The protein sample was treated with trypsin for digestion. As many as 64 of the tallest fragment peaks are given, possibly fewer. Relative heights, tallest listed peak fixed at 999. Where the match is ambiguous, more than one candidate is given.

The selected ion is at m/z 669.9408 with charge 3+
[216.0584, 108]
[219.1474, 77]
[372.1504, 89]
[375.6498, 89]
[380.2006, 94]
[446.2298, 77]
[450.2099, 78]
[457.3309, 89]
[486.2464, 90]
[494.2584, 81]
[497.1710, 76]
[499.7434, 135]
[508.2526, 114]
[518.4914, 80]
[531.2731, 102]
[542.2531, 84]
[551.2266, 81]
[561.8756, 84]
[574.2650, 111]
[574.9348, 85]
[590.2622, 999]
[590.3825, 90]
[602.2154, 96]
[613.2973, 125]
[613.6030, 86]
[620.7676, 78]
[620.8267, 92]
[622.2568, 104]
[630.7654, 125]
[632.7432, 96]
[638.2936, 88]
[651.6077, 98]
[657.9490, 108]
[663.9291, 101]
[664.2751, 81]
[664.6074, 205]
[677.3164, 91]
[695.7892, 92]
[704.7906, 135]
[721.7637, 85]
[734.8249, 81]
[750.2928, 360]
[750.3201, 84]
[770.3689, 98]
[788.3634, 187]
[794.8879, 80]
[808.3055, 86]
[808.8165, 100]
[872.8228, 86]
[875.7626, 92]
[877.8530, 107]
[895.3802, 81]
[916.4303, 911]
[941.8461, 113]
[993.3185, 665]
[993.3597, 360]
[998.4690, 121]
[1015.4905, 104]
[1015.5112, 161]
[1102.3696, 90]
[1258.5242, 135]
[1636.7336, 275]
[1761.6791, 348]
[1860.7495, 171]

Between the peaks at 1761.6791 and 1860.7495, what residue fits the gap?
The gap is 99.0704, which matches valine (V), residue mass 99.0684.

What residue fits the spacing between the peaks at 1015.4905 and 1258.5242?
A difference of 243.0337 is observed; it matches tyrosine (Y) with phosphorylation, residue mass 243.0297.

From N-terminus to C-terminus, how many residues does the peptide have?
Peptide length = 15 residues.

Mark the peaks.
- y5, 590.2622
- y6, 750.2928
- y6(2+), 375.6498
- y7, 993.3185
- y7(2+), 497.1710
- y13, 1761.6791
- y14, 1860.7495
- b4, 531.2731
- b6, 788.3634
- b7, 916.4303
- b8, 1015.4905
- b8(2+), 508.2526
- b9, 1258.5242
- y9-NH3(2+), 602.2154
- y13-NH3(2+), 872.8228
- b6-H2O, 770.3689
- b7-NH3(2+), 450.2099
- b8-NH3, 998.4690
- b8-NH3(2+), 499.7434
- b9-H2O(2+), 620.7676
- a2, 219.1474
- precursor-H2O(3+), 663.9291
- precursor-NH3(3+), 664.2751

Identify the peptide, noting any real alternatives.
FVFHQEQVY[Phospho]C[Carbamidomethyl]PDC[Carbamidomethyl]AK [high]

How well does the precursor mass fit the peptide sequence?
The calculated m/z comes out at 669.9425, for an error of -2.5 ppm.

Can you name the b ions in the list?
b4, b6, b7, b8 and b9.

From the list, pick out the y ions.
y5, y6, y7, y13 and y14.